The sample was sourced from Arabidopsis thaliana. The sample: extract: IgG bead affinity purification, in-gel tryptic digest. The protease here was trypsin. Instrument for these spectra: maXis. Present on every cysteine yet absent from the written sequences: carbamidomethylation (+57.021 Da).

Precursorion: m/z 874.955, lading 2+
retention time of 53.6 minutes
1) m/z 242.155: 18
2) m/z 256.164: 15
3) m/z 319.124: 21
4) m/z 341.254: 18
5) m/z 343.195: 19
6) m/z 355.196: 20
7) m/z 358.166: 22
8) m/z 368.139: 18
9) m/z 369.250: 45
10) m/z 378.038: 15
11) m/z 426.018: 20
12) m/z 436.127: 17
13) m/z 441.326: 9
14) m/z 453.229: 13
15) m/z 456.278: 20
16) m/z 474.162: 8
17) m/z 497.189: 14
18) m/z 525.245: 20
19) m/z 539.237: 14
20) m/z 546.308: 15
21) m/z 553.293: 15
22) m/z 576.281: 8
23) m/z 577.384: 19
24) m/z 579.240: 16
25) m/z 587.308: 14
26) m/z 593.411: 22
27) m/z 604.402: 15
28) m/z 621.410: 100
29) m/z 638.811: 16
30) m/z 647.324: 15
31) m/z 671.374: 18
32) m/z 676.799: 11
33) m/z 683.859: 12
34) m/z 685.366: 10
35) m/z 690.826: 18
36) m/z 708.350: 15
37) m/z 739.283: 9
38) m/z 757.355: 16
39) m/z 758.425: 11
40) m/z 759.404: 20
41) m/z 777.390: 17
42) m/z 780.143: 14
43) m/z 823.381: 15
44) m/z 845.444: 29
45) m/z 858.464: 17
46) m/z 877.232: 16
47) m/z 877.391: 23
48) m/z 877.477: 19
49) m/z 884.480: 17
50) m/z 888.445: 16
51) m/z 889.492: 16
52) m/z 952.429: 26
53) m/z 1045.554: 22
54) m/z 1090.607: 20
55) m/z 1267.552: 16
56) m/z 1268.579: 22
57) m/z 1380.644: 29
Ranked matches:
#1 IAAILSDIEAEM[+15.9949]VTEK (confidence 70%)
Precursor neutral mass: 1747.895 Da
Assignments: 823.381: y7; 952.429: y8; 1267.552: y11; 1380.644: y12; 690.826: y12^2+; 256.164: b3; 369.250: b4; 341.254: a4